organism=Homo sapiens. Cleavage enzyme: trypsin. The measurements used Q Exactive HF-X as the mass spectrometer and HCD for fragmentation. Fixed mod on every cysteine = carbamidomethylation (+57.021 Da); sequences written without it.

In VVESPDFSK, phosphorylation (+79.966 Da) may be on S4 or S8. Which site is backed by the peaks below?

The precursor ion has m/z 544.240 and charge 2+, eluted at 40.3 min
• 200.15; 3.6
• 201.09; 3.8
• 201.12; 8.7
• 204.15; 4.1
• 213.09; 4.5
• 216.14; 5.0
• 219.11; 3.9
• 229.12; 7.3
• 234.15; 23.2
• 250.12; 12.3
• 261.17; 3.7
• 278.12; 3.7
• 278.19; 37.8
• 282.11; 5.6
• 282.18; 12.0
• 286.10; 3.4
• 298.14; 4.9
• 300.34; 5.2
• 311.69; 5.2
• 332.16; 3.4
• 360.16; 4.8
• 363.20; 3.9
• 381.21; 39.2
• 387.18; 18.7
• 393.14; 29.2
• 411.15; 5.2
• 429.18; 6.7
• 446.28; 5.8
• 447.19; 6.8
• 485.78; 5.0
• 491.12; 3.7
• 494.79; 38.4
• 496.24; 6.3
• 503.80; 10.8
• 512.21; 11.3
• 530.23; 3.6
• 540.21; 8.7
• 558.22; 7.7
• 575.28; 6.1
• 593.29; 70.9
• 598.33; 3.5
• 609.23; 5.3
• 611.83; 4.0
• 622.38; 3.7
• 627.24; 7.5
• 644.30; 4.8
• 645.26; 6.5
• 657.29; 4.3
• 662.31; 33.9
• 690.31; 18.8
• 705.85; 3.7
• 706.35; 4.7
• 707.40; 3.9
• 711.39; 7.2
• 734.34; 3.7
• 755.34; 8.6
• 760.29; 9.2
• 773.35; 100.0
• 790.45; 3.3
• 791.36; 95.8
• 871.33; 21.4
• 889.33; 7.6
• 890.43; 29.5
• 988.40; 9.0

Ion(s) y2 at 234.15, y3 at 381.21 and y5 at 593.29: match for S4, no match for S8. Site: S4. Peptide: VVES(+79.97)PDFSK.

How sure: 0.99
Identified fragments:
internal VE-CO: 201.12
internal PD: 213.09
y2-H2O: 216.14
internal VE: 229.12
y2: 234.15
internal PDF: 360.16
y3-H2O: 363.20
y3: 381.21
internal PDFS: 447.19
y4: 496.24
y5-H2O: 575.28
y5: 593.29
y6-H3PO4: 662.31
y6: 760.29
y7-H3PO4: 791.36
y7-H2O: 871.33
y7: 889.33
y8-H3PO4: 890.43
y8: 988.40